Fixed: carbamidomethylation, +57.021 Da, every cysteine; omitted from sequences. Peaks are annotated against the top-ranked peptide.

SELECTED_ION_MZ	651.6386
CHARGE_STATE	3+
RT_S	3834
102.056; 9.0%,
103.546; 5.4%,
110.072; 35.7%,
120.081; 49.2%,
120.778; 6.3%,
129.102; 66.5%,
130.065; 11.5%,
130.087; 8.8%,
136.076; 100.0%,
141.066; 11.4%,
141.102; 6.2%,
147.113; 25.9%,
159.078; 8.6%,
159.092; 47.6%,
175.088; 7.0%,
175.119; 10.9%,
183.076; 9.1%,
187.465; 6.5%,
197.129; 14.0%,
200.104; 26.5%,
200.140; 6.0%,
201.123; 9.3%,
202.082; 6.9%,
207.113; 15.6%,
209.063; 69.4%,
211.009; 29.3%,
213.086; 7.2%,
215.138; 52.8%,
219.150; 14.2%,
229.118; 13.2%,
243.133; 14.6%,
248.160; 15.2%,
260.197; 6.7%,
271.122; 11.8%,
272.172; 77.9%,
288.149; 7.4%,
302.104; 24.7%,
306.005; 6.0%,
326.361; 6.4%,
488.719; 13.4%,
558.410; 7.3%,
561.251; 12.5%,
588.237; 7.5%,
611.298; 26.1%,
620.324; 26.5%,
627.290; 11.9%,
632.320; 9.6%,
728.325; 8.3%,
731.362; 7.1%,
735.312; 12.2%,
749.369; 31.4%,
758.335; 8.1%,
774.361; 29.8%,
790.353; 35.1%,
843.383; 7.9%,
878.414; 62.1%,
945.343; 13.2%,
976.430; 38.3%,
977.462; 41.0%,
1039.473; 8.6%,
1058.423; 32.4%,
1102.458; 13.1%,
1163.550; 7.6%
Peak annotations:
147.113,y1
248.160,y2
620.324,y6
749.369,y7
878.414,y8
977.462,y9
1163.550,y10
728.325,y12(2+)
627.290,b5
790.353,b6
976.430,b7
488.719,b7(2+)
129.102,y1-H2O
130.087,y1-NH3
731.362,y7-H2O
102.056,imm E
136.076,imm Y
159.092,imm W
Leading candidate: M(+15.99)RPPEYWVEEDGSITK, good, 95%
Chemical formula: C86H129N21O29S; Monoisotopic mass: 1951.8986 Da; Intensity explained: 42%; Backbone bonds with an ion: 9 of 15; Residues whose order the peaks leave open: M1-P4, D11-I14

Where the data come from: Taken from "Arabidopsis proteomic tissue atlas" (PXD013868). The sample was prepared from Arabidopsis thaliana. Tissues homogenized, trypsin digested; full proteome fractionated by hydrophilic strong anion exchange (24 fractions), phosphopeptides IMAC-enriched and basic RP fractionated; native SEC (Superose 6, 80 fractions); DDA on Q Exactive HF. Recorded for this sample: strain: Columbia-0; genotype: wild type. Proteins were proteolysed with trypsin. Precursors were fragmented using HCD; instrument: Q Exactive HF.